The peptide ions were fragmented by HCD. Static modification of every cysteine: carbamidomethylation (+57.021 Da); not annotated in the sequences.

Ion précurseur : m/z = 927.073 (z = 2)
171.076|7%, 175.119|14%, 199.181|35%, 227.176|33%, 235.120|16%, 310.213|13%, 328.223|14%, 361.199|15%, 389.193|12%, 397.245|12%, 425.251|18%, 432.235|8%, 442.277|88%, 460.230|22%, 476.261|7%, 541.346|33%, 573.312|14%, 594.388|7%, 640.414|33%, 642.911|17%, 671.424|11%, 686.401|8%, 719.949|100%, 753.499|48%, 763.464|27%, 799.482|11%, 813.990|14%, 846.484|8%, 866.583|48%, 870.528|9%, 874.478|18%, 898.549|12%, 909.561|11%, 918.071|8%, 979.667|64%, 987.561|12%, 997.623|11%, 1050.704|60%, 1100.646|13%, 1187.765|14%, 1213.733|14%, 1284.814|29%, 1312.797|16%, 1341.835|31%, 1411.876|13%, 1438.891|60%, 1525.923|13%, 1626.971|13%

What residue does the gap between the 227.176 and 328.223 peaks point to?
The residue matching the gap of 101.047 is threonine (T), residue mass 101.048.

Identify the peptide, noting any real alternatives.
LLTSPGPHALLLVVPLGR (prob. 99%)

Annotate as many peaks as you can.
{"719.949": "y14^2+", "442.277": "y4", "979.667": "y9", "1438.891": "y14", "1050.704": "y10", "866.583": "y8", "753.499": "y7", "199.181": "a2", "227.176": "b2", "541.346": "y5", "640.414": "y6", "1341.835": "y13", "1284.814": "y12", "763.464": "y15^2+", "460.230": "int. PGPHA", "874.478": "b9", "425.251": "y4-NH3", "642.911": "y12^2+", "235.120": "int. PH", "1312.797": "b13", "573.312": "int. PGPHAL", "175.119": "y1", "328.223": "b3", "1213.733": "b12", "1187.765": "y11", "813.990": "y16^2+", "1100.646": "b11", "310.213": "b3-H2O", "1525.923": "y15", "1626.971": "y16", "1411.876": "b14", "389.193": "int. PGPH", "397.245": "b4-H2O", "987.561": "b10", "671.424": "y13^2+", "870.528": "y17^2+", "846.484": "a9", "918.071": "p-H2O^2+", "594.388": "y11^2+"}

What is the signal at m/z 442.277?
That's y4 at m/z 442.277, in other words the last 4 residues (PLGR), charge 1+.

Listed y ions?
y1, y4, y5, y6, y7, y8, y9, y10, y11, y12, y13, y14, y15, y16 and y17.